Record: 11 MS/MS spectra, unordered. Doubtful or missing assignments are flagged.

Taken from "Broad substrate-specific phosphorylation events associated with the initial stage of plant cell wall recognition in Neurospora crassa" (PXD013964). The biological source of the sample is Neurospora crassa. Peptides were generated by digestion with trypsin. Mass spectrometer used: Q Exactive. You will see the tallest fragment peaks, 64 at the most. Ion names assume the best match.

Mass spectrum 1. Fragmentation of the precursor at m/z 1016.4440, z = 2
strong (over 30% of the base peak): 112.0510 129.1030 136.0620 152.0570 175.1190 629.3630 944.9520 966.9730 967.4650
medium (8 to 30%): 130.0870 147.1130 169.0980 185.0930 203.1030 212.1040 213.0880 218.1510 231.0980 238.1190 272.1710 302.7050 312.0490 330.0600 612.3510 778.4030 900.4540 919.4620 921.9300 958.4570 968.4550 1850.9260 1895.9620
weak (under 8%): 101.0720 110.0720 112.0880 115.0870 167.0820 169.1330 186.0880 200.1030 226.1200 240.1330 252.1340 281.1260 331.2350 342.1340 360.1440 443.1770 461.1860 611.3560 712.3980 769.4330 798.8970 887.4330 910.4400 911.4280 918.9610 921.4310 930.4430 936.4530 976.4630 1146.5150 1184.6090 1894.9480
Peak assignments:
147.1130	y1 +K
218.1510	y2 +A
331.2350	y3 +L
629.3630	y7
911.4280	y9 +TT[Phospho]
231.0980	b2 +TE
360.1440	b3 +E
461.1860	b4 +T
129.1030	y1-H2O
130.0870	y1-NH3
611.3560	y7-H2O
712.3980	y8-H3PO4
213.0880	b2-H2O
342.1340	b3-H2O
443.1770	b4-H2O
203.1030	a2
212.1040	int PGG
110.0720	imm. H
Putative peptide: TEETATS[Phospho]AHLTT[Phospho]PGGSLAK
Match probability: 45%
Competing matches: TEETAT[Phospho]SAHLTT[Phospho]PGGSLAK, probability 20%; TEETATSAHLT[Phospho]T[Phospho]PGGSLAK, probability 10%; TEETATS[Phospho]AHLT[Phospho]TPGGSLAK, probability 10%
Same sequence; the site is what is uncertain.

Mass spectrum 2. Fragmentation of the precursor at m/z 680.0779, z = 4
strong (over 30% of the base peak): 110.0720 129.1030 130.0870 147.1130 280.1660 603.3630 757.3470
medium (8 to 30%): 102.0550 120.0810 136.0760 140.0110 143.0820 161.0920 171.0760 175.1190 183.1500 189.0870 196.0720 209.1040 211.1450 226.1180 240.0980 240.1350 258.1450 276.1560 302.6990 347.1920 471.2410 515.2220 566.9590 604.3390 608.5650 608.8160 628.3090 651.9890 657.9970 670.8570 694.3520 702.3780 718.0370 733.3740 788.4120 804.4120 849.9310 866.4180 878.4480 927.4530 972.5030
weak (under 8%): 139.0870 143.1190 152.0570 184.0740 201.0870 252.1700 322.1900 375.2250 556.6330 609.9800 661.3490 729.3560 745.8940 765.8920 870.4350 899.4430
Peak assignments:
147.1130	y1 +K
276.1560	y2 +E
347.1920	y3 +A
733.3740	y7
804.4120	y8 +A
471.2410	y9++ +H
189.0870	b2 +TS
694.3520	b7
129.1030	y1-H2O
130.0870	y1-NH3
258.1450	y2-H2O
171.0760	b2-H2O
161.0920	a2
322.1900	int LAH
102.0550	imm. E
110.0720	imm. H
120.0810	imm. F
Putative peptide: TSSPLAHFESRPLVS[Phospho]SHAESGLAEK
Match probability: 35%
Competing matches: TSS[Phospho]PLAHFESRPLVSSHAESGLAEK, probability 30%; TSSPLAHFESRPLVSS[Phospho]HAESGLAEK, probability 15%; TSSPLAHFES[Phospho]RPLVSSHAESGLAEK, probability 10%
Same sequence; the site is what is uncertain.

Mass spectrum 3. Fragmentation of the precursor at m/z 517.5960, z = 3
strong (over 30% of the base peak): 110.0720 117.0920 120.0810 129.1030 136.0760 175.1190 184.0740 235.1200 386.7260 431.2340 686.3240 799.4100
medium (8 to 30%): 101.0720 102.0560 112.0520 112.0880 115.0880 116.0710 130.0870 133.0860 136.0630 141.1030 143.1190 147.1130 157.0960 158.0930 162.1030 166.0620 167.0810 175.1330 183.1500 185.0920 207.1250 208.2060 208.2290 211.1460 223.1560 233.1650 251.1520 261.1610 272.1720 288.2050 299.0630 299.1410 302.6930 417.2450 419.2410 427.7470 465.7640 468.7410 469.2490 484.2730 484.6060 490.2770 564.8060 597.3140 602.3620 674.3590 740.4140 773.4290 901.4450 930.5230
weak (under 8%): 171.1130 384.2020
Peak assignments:
175.1190	y1 +R
417.2450	y3 +LE
158.0930	y1-NH3
930.5230	y8-H3PO4
465.7640	y8-H3PO4++
101.0720	a2
102.0560	imm. E
110.0720	imm. H
112.0880	imm. R-NH3
Putative peptide: GAPSPLPS[Phospho]PHLLER
Match probability: 60%

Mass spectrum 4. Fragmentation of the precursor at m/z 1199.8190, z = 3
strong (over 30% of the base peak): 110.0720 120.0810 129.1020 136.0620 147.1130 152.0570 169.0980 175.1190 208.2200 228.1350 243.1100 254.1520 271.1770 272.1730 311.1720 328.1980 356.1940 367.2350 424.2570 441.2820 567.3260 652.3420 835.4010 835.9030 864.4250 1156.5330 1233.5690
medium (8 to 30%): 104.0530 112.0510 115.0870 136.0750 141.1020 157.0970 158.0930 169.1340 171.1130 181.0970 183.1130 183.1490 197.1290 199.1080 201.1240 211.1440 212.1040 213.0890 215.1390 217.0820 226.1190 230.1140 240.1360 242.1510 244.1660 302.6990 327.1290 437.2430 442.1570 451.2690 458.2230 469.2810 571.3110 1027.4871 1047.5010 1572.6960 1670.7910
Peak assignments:
175.1190	y1 +R
652.3420	y6
864.4250	y8 +PD
1027.4871	y9 +Y
1156.5330	y10 +E
158.0930	y1-NH3
136.0750	imm. Y
Putative peptide: RKPTS[Phospho]ADSEDEDEDDDDGGLTIEYPDGPPPER
Match probability: 25%
Competing matches: RKPTSADS[Phospho]EDEDEDDDDGGLTIEYPDGPPPER, probability 20%; RKPT[Phospho]SADSEDEDEDDDDGGLTIEYPDGPPPER, probability 15%
Same sequence; the site is what is uncertain.

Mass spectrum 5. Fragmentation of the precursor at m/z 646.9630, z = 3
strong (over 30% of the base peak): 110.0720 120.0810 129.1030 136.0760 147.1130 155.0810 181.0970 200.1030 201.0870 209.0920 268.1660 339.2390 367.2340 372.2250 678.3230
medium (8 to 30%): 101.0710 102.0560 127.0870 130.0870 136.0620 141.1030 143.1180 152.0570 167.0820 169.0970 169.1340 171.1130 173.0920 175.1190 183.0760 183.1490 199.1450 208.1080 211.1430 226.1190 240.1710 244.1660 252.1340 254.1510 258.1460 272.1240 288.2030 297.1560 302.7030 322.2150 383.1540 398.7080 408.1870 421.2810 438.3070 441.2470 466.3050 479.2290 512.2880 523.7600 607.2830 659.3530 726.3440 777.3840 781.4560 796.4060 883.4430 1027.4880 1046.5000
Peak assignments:
147.1130	y1 +K
372.2250	y3 +PQ
226.1190	b2 +QP
297.1560	b3 +A
129.1030	y1-H2O
130.0870	y1-NH3
258.1460	y2-NH3
441.2470	y4-H3PO4
512.2880	y5-H3PO4
659.3530	y6-H3PO4
796.4060	y7-H3PO4
398.7080	y7-H3PO4++
883.4430	y8-H3PO4
1046.5000	y9-H3PO4
523.7600	y9-H3PO4++
208.1080	b2-H2O
209.0920	b2-NH3
408.1870	b4-NH3
479.2290	b5-NH3
607.2830	b6-H2O
678.3230	b7-H2O
777.3840	b8-H2O
1027.4880	b10-H2O
101.0710	a1
141.1030	int PA-CO
143.1180	int AV-CO
169.0970	int PA
171.1130	int AV
173.0920	int AE-CO
183.0760	int AE-H2O
200.1030	int AQ
201.0870	int AE
272.1240	int AEA
102.0560	imm. E
110.0720	imm. H
120.0810	imm. F
136.0760	imm. Y
Putative peptide: QPAQAEAVYSHFAS[Phospho]PQK
Match probability: 99%
Matched intensity: 57%; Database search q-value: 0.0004

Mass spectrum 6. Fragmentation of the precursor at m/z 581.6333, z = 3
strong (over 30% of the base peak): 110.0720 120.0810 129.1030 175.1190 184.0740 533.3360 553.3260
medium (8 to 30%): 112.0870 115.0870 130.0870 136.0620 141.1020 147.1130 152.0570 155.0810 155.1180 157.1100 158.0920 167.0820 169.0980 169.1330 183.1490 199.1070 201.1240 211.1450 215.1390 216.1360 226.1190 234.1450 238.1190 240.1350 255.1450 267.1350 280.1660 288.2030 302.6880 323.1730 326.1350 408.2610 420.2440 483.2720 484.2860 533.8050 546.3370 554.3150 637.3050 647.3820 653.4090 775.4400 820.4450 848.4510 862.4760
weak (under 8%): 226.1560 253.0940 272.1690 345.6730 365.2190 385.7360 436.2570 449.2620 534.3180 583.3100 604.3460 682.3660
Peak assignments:
175.1190	y1 +R
546.3370	y5
647.3820	y6 +T
775.4400	y8 +GA
862.4760	y9 +S
157.1100	y1-H2O
158.0920	y1-NH3
211.1450	b2-NH3
112.0870	imm. R-NH3
Putative peptide: KVSGVTAS[Phospho]ASGATSGVKR
Match probability: 40%
Competing matches: KVSGVT[Phospho]ASASGATSGVKR, probability 25%; KVS[Phospho]GVTASASGATSGVKR, probability 25%
Same sequence; the site is what is uncertain.

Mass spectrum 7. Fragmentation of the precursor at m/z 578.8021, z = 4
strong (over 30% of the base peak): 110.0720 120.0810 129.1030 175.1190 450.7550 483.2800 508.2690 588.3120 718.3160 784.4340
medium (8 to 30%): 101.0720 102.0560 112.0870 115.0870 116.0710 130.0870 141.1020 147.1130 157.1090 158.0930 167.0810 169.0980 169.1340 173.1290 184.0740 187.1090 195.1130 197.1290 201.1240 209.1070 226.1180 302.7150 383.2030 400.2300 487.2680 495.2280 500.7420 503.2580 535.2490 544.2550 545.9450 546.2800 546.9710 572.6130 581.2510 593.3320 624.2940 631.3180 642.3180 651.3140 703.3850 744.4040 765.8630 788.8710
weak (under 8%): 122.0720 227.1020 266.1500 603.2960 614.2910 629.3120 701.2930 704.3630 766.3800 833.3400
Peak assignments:
175.1190	y1 +R
400.2300	y3 +PQ
487.2680	y4 +S
588.3120	y5 +T
784.4340	y7 +PV
581.2510	b4
500.7420	b8++
544.2550	b9++ +S
651.3140	b11++ +LT
157.1090	y1-H2O
158.0930	y1-NH3
383.2030	y3-NH3
483.2800	b4-H3PO4
535.2490	b9-H2O++
642.3180	b11-H2O++
101.0720	imm. Q
112.0870	imm. R-NH3
Putative peptide: SRRT[Phospho]PPPQSLTVQPVTSPQR
Match probability: 55%
Competing matches: S[Phospho]RRTPPPQSLTVQPVTSPQR, probability 35%
Same sequence; the site is what is uncertain.

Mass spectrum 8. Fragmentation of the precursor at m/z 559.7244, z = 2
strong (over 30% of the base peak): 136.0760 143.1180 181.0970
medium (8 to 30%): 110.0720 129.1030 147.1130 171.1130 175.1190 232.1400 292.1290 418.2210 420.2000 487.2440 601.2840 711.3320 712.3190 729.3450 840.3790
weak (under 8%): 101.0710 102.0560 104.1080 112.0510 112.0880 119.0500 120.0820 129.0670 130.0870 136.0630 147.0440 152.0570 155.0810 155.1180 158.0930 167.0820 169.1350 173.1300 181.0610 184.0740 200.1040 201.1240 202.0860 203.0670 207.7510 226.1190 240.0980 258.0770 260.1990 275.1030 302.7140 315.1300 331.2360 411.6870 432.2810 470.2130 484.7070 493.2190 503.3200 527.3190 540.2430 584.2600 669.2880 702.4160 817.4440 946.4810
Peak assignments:
175.1190	y1 +R
232.1400	y2 +G
418.2210	y3 +W
292.1290	b2 +YQ
158.0930	y1-NH3
487.2440	y4-H3PO4
601.2840	y5-H3PO4
729.3450	y6-H3PO4
275.1030	b2-NH3
101.0710	imm. Q
112.0880	imm. R-NH3
136.0760	imm. Y
Putative peptide: YQQNS[Phospho]WGR
Match probability: 90%
Matched intensity: 37%

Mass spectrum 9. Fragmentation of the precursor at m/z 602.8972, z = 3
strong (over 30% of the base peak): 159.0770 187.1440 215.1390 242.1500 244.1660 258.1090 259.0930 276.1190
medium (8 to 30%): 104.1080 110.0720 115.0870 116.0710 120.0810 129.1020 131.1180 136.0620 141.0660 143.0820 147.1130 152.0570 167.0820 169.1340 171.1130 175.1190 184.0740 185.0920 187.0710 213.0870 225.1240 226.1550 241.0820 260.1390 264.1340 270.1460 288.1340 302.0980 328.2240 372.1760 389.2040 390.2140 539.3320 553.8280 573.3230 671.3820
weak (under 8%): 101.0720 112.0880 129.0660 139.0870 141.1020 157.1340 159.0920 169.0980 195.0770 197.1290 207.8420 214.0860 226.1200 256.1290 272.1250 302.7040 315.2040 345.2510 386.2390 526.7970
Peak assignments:
147.1130	y1 +K
244.1660	y2 +P
315.2040	y3 +A
386.2390	y4 +A
187.0710	b2 +DA
302.0980	b3 +D
129.1020	y1-H2O
226.1550	y2-H2O
159.0770	a2
120.0810	imm. F
Putative peptide: DADAFM[Oxidation]ES[Phospho]DDEVAAPK
Match probability: 90%
Matched intensity: 20%; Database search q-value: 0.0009

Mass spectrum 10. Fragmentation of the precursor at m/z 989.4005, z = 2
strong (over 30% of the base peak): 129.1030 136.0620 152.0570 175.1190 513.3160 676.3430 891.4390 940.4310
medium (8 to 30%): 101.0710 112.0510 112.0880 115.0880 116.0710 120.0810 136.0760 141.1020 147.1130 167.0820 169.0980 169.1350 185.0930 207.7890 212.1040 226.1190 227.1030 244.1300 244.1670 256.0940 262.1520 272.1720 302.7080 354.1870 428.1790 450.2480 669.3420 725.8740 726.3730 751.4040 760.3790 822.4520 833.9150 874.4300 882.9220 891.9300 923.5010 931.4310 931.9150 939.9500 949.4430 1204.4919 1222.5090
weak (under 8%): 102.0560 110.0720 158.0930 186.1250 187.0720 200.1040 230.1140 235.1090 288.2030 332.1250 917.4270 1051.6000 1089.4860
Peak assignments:
175.1190	y1 +R
262.1520	y2 +S
751.4040	y7
822.4520	y8 +A
923.5010	y9 +T
1051.6000	y10 +K
158.0930	y1-NH3
725.8740	y15-H3PO4++
882.9220	y17-H3PO4++
332.1250	b3-H3PO4
235.1090	a2
940.4310	precursor-H3PO4++
226.1190	int TAA-H2O
244.1300	int TAA
102.0560	imm. E
112.0880	imm. R-NH3
120.0810	imm. F
136.0760	imm. Y
726.3730	y15-H3PO4++ iso1
Putative peptide: DFS[Phospho]S[Phospho]GSGEKTAAAYAISR
Match probability: 60%
Competing matches: DFS[Phospho]SGS[Phospho]GEKTAAAYAISR, probability 25%
Same sequence; the site is what is uncertain.

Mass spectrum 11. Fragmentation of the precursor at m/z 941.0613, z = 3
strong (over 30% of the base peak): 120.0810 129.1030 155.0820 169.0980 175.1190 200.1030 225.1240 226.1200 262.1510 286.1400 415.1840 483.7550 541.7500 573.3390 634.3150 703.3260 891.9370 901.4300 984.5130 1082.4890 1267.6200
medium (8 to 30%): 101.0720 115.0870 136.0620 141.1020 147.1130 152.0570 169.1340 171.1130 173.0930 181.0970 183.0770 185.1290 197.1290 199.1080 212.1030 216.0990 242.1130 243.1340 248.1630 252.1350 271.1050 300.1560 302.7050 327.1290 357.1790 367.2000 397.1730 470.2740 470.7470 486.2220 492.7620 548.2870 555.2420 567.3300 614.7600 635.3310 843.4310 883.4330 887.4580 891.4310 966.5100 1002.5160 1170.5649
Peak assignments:
175.1190	y1 +R
262.1510	y2 +S
573.3390	y5 +PTL
1082.4890	y10
541.7500	y10++
200.1030	b2 +AQ
887.4580	y9-H3PO4
984.5130	y10-H3PO4
492.7620	y10-H3PO4++
183.0770	b2-NH3
242.1130	int PGS
101.0720	imm. Q
120.0810	imm. F
Putative peptide: AQNTGTSTGSFGSGSFAT[Phospho]PGSTS[Phospho]PTLSR
Match probability: 10%
Competing matches: AQNTGTSTGS[Phospho]FGSGSFATPGSTS[Phospho]PTLSR, probability 5%; AQNTGTS[Phospho]TGSFGSGSFATPGSTS[Phospho]PTLSR, probability 5%; AQNTGTSTGSFGSGS[Phospho]FATPGSTS[Phospho]PTLSR, probability 5%
Same sequence; the site is what is uncertain.